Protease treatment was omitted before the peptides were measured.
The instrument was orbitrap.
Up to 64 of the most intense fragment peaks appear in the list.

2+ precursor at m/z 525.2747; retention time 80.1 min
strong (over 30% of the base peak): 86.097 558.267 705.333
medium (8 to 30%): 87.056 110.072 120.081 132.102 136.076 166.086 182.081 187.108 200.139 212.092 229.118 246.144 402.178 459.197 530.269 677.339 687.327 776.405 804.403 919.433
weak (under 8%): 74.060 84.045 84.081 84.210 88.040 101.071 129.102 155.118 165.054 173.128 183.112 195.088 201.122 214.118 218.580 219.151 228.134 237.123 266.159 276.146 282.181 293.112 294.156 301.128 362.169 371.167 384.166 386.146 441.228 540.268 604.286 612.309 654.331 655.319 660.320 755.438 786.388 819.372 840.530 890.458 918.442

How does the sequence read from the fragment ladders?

The neutral mass calculated from the precursor m/z 525.2747 and charge 2+ is 1048.535 Da.

b ladder, starting at 1.007 for a proton, read from the N-terminus:
b? 402.178: +401.171 = residues left unassigned
b? 459.197: +57.019 = G
b? 558.267: +99.070 = V
b? 705.333: +147.066 = F
b? 804.403: +99.070 = V
b? 918.442: +114.039 = N
Going from the last b ion to the whole peptide (MH+ minus water): 113.09 = L/I

Sequence with mass gaps: [401.171]GVFVNL. Mass does not tell L from I, so L stands for either.

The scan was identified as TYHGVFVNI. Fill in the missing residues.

401.171: TYH, 401.170 by calculation
Total: 1048.534 Da calculated, 1048.535 Da from the precursor.

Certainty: near certain
Annotation:
* 86.10 = L/I immonium
* 705.33 = b6
* 558.27 = b5
* 132.10 = y1
* 120.08 = F immonium
* 677.34 = a6
* 804.40 = b7
* 459.20 = b4
* 229.12 = y2-NH3
* 246.14 = y2
* 87.06 = N immonium
* 136.08 = Y immonium
* 402.18 = b3
* 687.33 = b6-H2O
* 776.41 = a7
* 530.27 = a5
* 110.07 = H immonium
* 294.16 = internal HGV
* 195.09 = internal HG
* 786.39 = b7-H2O
* 918.44 = b8
* 214.12 = internal VN
* 74.06 = a1
* 228.13 = y2-H2O
* 237.12 = a2
* 301.13 = internal YH
* 384.17 = b3-H2O